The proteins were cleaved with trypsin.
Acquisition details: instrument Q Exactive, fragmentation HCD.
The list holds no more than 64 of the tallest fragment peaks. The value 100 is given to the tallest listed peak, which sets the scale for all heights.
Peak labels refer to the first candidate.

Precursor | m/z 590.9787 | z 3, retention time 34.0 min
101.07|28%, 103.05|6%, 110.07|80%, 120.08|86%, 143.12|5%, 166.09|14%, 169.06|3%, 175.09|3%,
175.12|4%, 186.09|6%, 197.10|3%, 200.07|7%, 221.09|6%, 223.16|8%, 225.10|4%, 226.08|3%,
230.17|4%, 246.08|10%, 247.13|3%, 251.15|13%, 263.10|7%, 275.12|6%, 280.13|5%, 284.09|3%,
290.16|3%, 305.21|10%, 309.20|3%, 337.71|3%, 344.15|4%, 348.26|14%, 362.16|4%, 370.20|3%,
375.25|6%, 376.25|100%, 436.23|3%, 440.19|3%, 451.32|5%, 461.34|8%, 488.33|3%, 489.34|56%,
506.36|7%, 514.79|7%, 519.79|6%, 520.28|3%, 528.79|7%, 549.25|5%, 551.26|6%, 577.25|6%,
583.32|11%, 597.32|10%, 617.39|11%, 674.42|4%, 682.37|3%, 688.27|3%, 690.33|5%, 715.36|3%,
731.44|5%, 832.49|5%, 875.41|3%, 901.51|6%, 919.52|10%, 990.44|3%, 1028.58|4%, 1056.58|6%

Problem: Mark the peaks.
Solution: y1 at 166.09 | y2 at 280.13 | y6 at 715.36 | b1 at 376.25 | b2 at 489.34 | b3 at 617.39 | b4 at 674.42 | b5 at 731.44 | b6 at 832.49 | b7 at 919.52 | b8 at 1056.58 | b8++ at 528.79 | b9++ at 597.32 | b11++ at 682.37 | y2-NH3 at 263.10 | b7-H2O at 901.51 | b8-H2O++ at 519.79 | b8-NH3++ at 520.28 | a1 at 348.26 | a2 at 461.34 | a8 at 1028.58 | int QG at 186.09 | int SH-CO at 197.10 | int HL-CO at 223.16 | int SH at 225.10 | int HH-CO at 247.13 | int HL at 251.15 | int HH at 275.12 | int SHH-H2O at 344.15 | int SHH at 362.16 | int HLGQ at 436.23 | immonium Q at 101.07 | immonium H at 110.07 | immonium F at 120.08 | cleaved tag at 305.21

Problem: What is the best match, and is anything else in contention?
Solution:
  [+304.2071]-AIQGGTSHHLGQNF, confident, 99%

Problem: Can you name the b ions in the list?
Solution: b1, b2, b3, b4, b5, b6, b7, b8, b9 and b11.